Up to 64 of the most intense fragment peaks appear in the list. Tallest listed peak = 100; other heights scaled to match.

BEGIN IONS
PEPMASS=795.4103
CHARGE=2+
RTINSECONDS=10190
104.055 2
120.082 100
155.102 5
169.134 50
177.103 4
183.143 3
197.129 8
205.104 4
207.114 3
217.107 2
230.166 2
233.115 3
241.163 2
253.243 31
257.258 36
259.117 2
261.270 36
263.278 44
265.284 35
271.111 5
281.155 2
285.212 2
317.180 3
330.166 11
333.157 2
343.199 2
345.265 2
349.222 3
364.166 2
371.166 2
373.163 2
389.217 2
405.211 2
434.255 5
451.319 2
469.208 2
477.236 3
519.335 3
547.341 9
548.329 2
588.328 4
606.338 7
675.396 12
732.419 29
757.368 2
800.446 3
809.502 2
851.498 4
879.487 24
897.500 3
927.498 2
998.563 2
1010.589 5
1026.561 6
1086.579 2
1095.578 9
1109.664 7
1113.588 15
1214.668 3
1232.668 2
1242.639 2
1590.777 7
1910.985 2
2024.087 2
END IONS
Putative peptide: (tmtpro)-EIQGFFSFPVD
Confidence in the match: 0.99
Mods: a TMTpro tag on the N-terminus
Formula: C70[13C]7H109N13[15N]2O21
Precursor mass error: -2.4 ppm
Bond coverage: 9 of 10
Termini: one end was not made by the enzyme
Order taken from the database: V10-D11
Peak labels: 120.08 immonium F, 732.42 b4+, 879.49 b5+, 1113.59 b7+, 675.40 b3+, 330.17 y3+, 547.34 b2+, 1095.58 b7-H2O+, 1026.56 b6+, 434.26 b1+, 851.50 a5+, 233.12 y2+, 477.24 y4+, 1242.64 b8-H2O+, 333.16 internal-QGF, 998.56 a6+

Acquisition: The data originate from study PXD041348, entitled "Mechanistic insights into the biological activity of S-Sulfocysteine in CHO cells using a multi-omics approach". The sample material stems from Cricetulus griseus. Experimental condition: run type: fraction series; strain: CHO-K1 GS; material: cells; extract: tryptic peptides, high pH reversed-phase fraction; fraction: fraction 3. The digesting enzyme was trypsin. Measured on timsTOF Pro.